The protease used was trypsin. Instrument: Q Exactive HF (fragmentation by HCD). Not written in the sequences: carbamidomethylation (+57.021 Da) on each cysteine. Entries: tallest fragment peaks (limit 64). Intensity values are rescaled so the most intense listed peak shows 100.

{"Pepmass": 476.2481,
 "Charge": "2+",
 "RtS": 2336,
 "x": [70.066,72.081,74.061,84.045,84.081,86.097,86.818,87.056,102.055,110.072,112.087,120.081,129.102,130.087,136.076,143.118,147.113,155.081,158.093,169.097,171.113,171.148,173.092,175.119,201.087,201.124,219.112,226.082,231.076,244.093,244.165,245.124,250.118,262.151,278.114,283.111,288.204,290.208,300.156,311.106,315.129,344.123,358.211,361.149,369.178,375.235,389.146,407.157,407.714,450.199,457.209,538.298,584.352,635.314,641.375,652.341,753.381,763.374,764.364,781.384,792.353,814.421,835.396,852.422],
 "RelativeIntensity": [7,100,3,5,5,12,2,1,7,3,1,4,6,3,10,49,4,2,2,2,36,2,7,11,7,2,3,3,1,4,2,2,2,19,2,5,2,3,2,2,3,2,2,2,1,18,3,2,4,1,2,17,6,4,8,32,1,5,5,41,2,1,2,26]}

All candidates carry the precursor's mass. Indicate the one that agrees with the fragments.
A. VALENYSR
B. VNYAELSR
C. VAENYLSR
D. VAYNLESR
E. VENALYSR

Answer: C
Tally of matched b and y ions: 5 for A, 4 for B, 9 for C, 5 for D and 4 for E.

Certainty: 99%
Ion assignments: V immonium at 72.08, a2 at 143.12, y6 at 781.38, b2 at 171.11, y5 at 652.34, y7 at 852.42, y2 at 262.15, y3 at 375.24, y4 at 538.30, L/I immonium at 86.10, y1 at 175.12, Y immonium at 136.08, int. AE-CO at 173.09, E immonium at 102.06, int. AE at 201.09, y6-H2O at 763.37, y6-NH3 at 764.36, E-H2O immonium at 84.05, int. EN at 244.09, y5-NH3 at 635.31, int. ENY-H2O at 389.15, int. AEN at 315.13, int. EN-H2O at 226.08, int. ENY at 407.16, b3 at 300.16, y2-NH3 at 245.12, y7-NH3 at 835.40, int. NY-CO at 250.12, int. NY at 278.11, y3-NH3 at 358.21, y1-NH3 at 158.09, int. LS at 201.12, N immonium at 87.06, R-NH3 immonium at 112.09